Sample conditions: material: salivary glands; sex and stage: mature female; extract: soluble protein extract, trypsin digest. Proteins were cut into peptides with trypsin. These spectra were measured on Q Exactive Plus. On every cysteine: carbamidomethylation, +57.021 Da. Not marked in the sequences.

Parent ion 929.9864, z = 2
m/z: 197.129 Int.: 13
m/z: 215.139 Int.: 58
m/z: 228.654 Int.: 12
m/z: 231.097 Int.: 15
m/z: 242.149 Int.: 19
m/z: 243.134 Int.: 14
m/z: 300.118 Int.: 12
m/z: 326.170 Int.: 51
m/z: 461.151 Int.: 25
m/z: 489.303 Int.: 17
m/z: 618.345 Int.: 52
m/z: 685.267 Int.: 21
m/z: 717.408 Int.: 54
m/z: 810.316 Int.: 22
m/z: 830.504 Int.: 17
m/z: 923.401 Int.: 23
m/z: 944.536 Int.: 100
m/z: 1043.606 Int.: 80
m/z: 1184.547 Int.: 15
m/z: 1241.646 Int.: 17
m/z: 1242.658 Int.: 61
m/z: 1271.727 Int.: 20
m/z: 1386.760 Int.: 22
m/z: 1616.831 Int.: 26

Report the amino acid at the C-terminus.
K = lysine.

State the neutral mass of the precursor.
Neutral mass: 1857.958 Da; formula: (m/z − 1.00728) × 2.

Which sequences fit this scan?
  EITEDDIVNLVEQTIK: 99%

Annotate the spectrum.
215.139 a2, 231.097 TE internal, 243.134 b2, 326.170 b3-H2O, 461.151 TEDD internal, 489.303 y4, 618.345 y5, 685.267 b6-H2O, 717.408 y6, 830.504 y7, 944.536 y8, 1043.606 y9, 1241.646 b11, 1271.727 y11, 1386.760 y12, 1616.831 y14